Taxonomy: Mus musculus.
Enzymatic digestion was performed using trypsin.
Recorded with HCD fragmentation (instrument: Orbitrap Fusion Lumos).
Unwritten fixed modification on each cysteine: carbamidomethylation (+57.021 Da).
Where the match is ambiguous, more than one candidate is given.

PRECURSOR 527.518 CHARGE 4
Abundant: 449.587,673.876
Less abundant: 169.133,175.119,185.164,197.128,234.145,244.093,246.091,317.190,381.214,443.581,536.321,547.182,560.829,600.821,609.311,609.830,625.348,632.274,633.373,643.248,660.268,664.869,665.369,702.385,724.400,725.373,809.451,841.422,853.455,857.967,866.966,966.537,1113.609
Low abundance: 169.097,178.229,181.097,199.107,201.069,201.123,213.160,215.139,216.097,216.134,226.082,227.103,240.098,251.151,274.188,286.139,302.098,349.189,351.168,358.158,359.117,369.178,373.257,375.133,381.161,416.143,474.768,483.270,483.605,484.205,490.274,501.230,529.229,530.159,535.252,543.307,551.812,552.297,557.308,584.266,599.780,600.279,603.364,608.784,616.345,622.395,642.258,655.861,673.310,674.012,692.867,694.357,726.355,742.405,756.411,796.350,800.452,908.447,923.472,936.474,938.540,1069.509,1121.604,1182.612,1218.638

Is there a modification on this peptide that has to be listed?
No.

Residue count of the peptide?
Number of residues: 18.

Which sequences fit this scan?
MNEDGLTPEQRVDKIFSK
Chance of being right: 99%

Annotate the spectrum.
internal TP-H2O: 181.097
internal LT-H2O: 197.128
internal TP: 199.107
internal LT: 215.139
internal NE-CO: 216.097
y2-H2O+: 216.134
internal NE-H2O: 226.082
internal PE: 227.103
y2+: 234.145
internal NE: 244.093
b2+: 246.091
internal DGL: 286.139
internal EDG: 302.098
b3+: 375.133
y3+: 381.214
internal NEDG: 416.143
y11+++: 449.587
y12+++: 483.270
y12+++ 13C: 483.605
b5-NH3+: 530.159
b5+: 547.182
y9++: 560.829
y10-H2O++: 616.345
y5+: 622.395
y10++: 625.348
a6+: 632.274
b6-H2O+: 642.258
b6+: 660.268
y11-H2O++: 664.869
y11-NH3++: 665.369
y11++: 673.876
y12++: 724.400
y14-H2O++: 800.452
y14++: 809.451
y15-H2O++: 857.967
y15++: 866.966

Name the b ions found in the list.
b2, b3, b5 and b6.

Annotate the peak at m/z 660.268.
m/z 660.268 is b6+: the first 6 residues (MNEDGL), charge 1+.